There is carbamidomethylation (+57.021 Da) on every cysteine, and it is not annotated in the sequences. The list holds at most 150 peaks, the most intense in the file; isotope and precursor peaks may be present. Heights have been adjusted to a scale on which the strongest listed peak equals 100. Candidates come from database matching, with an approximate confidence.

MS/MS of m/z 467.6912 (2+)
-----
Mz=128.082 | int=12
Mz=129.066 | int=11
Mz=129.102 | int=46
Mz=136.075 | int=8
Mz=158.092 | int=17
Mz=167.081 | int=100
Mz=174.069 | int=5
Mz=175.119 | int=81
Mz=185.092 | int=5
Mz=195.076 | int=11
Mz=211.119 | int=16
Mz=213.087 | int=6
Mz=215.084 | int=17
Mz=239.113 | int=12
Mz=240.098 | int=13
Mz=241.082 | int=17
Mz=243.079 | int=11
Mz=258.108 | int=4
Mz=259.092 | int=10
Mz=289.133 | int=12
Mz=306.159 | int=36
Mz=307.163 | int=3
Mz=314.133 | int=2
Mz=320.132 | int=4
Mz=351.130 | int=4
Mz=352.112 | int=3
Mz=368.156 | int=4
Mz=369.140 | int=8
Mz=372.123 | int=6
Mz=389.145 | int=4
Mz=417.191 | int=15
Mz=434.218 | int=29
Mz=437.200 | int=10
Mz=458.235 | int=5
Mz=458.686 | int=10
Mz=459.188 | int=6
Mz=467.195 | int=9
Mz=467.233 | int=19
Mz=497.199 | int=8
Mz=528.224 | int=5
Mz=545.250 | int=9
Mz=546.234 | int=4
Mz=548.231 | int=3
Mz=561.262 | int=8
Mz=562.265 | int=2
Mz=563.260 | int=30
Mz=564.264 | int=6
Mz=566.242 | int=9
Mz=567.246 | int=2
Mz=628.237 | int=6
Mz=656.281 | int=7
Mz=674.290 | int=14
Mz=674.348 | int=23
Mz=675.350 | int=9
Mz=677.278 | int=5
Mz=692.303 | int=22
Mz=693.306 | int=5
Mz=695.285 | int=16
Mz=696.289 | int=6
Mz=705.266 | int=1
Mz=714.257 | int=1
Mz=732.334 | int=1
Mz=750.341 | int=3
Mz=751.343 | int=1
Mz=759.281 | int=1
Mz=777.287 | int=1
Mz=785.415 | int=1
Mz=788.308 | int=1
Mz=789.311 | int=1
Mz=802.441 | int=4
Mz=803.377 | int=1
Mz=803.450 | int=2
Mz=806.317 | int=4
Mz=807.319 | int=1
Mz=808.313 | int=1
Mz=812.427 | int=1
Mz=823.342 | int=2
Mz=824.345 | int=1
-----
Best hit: [-17.0265]-QQEEMMR (confidence 0.99)
Modifications: cyclisation to pyroglutamate on the N-terminus; Theoretical neutral mass: 933.3684 Da; Matched intensity: 31%; Bonds covered: 6 of 6; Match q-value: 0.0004; Precursor neutral mass: 933.368 Da
Fragment ions: 158.092 is y1-NH3; 175.119 is y1; 240.098 is b2; 289.133 is y2-NH3; 306.159 is y2; 307.163 is y2 iso1; 351.130 is b3-H2O; 352.112 is b3-NH3; 369.140 is b3; 437.200 is y3; 458.686 is precursor-H2O²⁺; 459.188 is precursor-H2O²⁺ iso1; 548.231 is y4-H2O; 566.242 is y4; 567.246 is y4 iso1; 677.278 is y5-H2O; 695.285 is y5; 696.289 is y5 iso1; 806.317 is y6-NH3; 807.319 is y6-NH3 iso1; 823.342 is y6; 824.345 is y6 iso1

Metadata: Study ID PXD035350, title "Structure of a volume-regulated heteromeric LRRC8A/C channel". Species in the dataset: Homo sapiens and Mus musculus. The proteins underwent trypsin digestion. Instrument: Orbitrap Exploris 480.